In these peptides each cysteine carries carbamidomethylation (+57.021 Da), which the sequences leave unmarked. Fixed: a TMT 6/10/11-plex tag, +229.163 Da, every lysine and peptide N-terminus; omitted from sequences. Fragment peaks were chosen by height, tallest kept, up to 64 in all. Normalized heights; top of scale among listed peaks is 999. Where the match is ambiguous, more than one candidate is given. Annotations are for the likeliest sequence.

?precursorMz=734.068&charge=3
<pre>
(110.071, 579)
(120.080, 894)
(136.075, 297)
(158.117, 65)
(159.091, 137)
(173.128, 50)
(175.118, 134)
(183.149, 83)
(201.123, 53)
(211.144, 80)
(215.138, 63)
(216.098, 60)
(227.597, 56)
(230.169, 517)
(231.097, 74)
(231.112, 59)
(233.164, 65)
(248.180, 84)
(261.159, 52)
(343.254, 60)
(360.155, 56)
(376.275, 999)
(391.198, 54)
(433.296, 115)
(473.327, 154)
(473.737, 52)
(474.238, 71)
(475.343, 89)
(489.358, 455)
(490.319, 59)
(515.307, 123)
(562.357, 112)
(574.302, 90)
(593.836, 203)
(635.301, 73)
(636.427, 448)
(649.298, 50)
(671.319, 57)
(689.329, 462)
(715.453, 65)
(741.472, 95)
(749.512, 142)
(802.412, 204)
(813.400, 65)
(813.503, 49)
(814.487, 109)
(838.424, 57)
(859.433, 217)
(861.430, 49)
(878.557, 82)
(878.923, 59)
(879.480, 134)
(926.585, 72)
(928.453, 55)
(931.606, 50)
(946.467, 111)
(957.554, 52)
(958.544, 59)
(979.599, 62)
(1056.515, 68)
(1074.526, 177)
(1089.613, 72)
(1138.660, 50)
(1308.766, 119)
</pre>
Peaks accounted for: 120.080 = imm. F; 216.098 = internal SQ; 230.169 = whole tag; 231.097 = internal TE; 233.164 = internal IF-CO; 261.159 = internal IF; 376.275 = y1+; 489.358 = y2+; 574.302 = b3+; 636.427 = y3+; 671.319 = b4-H2O+; 689.329 = b4+; 749.512 = y4+; 802.412 = b5+; 859.433 = b6+; 878.557 = y5+; 928.453 = b7-H2O+; 946.467 = b7+; 979.599 = y6+; 1056.515 = b8-H2O+; 1074.526 = b8+
Putative peptide: QSEDLGSQFTEIFIK 0.99
PTMs: only the fixed ones
Molecular formula: C94[13C]8H160N20[15N]2O31
Share of listed intensity explained: 56%
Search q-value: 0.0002
Source protein: General vesicular transport factor p115 (Uso1, Q9Z1Z0)
Residues whose order the peaks leave open: Q1-E3

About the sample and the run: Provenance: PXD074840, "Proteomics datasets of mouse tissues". The sample was obtained from Mus musculus. Recorded for this sample: strain: C57BL/6N; sex: male and female mixed in TMT set. Protease: trypsin. Mass spectrometer: Orbitrap Exploris 240. Fragmentation method: HCD.